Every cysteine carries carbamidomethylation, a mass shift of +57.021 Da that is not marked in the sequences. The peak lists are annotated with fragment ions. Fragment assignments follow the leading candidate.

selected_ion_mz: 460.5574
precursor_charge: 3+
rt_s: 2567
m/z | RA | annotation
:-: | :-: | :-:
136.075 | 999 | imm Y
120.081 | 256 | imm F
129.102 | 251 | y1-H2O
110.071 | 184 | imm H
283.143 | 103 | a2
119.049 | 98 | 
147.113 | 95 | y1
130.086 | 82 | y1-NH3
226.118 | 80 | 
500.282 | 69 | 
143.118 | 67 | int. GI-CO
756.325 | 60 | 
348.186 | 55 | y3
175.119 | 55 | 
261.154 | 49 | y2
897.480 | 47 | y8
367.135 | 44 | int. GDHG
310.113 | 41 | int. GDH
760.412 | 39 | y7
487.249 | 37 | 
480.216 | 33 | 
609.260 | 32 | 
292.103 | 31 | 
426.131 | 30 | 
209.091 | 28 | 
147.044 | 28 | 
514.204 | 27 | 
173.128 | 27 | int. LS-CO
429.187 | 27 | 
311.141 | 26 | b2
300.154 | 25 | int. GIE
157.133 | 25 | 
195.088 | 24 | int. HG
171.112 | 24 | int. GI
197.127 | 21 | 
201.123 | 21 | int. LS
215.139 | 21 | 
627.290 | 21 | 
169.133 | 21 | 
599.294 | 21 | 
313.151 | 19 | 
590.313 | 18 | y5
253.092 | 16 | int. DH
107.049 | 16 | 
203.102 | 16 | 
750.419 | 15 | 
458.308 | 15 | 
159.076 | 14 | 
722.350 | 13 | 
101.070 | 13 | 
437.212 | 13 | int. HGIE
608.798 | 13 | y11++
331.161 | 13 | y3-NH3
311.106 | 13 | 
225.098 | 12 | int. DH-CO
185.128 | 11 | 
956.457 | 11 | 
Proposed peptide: YFGDHGIELSNK (very strong, 99%)
PTMs: none | Molecular formula: C62H90N16O20 | Precursor mass error: -1.0 ppm | Bond coverage: 8 of 11 | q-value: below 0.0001 | Source protein: Lipoprotein (HMPREF9195_00441, A0AA87TFQ0) | Residues: 45-56 | Precursor neutral mass: 1378.650 Da | Residues whose order the peaks leave open: G3-D4, G6-I7, E8-L9

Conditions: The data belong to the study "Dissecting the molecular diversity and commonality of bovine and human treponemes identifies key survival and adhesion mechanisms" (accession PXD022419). Conditions of this sample: material: cell pellet. The enzyme used for digestion was trypsin. The spectra were recorded on Q Exactive.